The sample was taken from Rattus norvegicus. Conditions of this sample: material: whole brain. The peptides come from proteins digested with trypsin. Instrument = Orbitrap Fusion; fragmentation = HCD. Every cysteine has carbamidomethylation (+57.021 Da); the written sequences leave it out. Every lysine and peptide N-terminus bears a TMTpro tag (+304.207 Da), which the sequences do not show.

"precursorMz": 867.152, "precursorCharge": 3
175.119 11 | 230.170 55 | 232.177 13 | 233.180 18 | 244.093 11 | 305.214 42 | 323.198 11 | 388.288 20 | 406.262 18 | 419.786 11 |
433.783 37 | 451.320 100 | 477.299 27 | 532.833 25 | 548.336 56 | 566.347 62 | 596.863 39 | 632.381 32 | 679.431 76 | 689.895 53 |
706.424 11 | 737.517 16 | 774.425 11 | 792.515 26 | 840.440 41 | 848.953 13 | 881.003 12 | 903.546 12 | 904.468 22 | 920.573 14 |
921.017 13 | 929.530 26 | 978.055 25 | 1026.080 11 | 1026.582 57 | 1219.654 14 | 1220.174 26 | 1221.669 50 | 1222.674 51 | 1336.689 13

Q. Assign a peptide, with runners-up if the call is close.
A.
1) KEPTQADGEDQILDK: 99%

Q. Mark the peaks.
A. 451.320: y(1) | 566.347: y(2) | 679.431: y(3) | 792.515: y(4) | 920.573: y(5) | 1221.669: y(8) | 1336.689: y(9) | 737.517: b(1) | 433.783: b(2)++ | 532.833: b(4)++ | 596.863: b(5)++ | 632.381: b(6)++ | 689.895: b(7)++ | 840.440: b(10)++ | 904.468: b(11)++ | 548.336: y(2)-H2O | 903.546: y(5)-NH3 | 244.093: internal DQ | 305.214: whole tag | 1222.674: y(8) M+1